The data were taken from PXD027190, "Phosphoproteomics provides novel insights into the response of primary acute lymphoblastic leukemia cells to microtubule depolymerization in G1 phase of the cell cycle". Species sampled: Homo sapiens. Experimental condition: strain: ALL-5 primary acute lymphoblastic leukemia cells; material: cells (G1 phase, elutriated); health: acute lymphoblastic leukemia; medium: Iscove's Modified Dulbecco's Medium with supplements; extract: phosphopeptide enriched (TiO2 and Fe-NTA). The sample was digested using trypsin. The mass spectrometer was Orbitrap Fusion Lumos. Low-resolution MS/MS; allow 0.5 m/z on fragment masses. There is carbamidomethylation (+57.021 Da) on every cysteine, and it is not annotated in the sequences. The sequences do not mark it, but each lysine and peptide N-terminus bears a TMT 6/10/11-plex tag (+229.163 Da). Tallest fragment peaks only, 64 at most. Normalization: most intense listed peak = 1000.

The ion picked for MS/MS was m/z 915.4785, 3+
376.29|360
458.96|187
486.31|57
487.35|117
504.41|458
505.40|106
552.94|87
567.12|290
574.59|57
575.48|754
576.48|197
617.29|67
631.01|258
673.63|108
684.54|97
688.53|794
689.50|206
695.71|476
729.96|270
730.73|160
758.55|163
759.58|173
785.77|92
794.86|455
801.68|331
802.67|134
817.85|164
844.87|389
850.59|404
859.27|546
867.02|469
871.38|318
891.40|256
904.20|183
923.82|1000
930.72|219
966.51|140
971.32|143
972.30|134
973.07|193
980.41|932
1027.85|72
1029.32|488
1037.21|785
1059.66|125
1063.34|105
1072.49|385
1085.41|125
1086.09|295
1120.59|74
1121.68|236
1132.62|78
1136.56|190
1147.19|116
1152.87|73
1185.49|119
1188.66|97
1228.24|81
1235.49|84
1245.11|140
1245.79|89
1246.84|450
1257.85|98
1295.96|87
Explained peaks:
ion	m/z
y1	376.29
b4++	458.96
y2-H2O	486.31
y2-NH3	487.35
y2	504.41
y2 iso1	505.40
b6++	567.12
y3	575.48
y3 iso1	576.48
b7++	631.01
y4	688.53
y4 iso1	689.50
b8++	695.71
b9-H3PO4++	729.96
a3	759.58
y5	801.68
y5 iso1	802.67
b11-H3PO4++	859.27
y12++	871.38
b12-H3PO4++	923.82
y6 or y14-H3PO4++	930.72
b13-H3PO4++	980.41
b13++	1029.32
y7	1059.66
b6	1132.62
b16++	1185.49
y8	1188.66
Plausible peptides:
1. SLKESEQES[Phospho]EEEILAQK (confidence 99%)
Formula: C106[13C]12H198N24[15N]3O44P
Calculated mass: 2743.4137 Da
Explained intensity: 56%
Backbone bonds with an ion: 12 of 16
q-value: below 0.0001